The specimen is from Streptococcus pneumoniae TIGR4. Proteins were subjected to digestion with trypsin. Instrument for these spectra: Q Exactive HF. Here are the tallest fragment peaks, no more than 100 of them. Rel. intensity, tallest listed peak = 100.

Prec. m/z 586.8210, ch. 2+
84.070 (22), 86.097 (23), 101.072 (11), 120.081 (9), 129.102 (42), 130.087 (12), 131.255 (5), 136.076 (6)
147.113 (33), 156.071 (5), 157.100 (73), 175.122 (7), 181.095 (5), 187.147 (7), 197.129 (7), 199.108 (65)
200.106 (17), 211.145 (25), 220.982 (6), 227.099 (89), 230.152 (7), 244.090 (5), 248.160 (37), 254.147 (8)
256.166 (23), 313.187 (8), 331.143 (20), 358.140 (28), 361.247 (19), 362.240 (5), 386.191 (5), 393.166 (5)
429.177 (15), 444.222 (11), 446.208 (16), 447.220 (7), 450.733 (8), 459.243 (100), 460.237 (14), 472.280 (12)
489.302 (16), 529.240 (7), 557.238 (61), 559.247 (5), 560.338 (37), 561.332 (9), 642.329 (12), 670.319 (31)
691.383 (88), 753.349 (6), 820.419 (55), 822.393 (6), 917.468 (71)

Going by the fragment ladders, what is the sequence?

Neutral precursor mass: 1171.627 Da, from m/z 586.8210 at charge 2+.

y ions, from the C-terminus, starting at water plus a proton (19.018):
y1 147.113: +128.095 = K
y2 248.160: +101.047 = T
y3 361.247: +113.087 = L/I
y4 489.302: +128.055 = Q
y5 560.338: +71.036 = A
y6 691.383: +131.045 = M
y7 820.419: +129.036 = E
y8 917.468: +97.049 = P
Step from the final y ion to the whole peptide (MH+): 255.17 = tentatively R + V, order unknown

With a proton (1.007) as the starting point, the b ladder from the N-terminus reads:
b 157.100: +156.093 = tentatively R, or G + V, order unknown
b 256.166: +99.066 = V

Partial sequence: [156.093]VPEMAQLTK. L stands for leucine or isoleucine, which have the same mass.

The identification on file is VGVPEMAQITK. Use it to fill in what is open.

VG accounts for the 156.093 gap (calc. 156.090).
Peptide mass: 1171.627 Da (calculated).

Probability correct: 0.99
Labelled peaks: [(86.097, "immonium L/I"), (101.072, "immonium Q"), (129.102, "a2"), (130.087, "y1-NH3"), (147.113, "y1"), (157.100, "b2"), (197.129, "VP internal"), (230.152, "y2-H2O"), (248.160, "y2"), (256.166, "b3"), (313.187, "AQI internal"), (331.143, "MAQ internal"), (361.247, "y3"), (450.733, "y8-NH3++"), (459.243, "y8++"), (472.280, "y4-NH3"), (489.302, "y4"), (557.238, "PEMAQ internal"), (560.338, "y5"), (691.383, "y6"), (820.419, "y7"), (917.468, "y8")]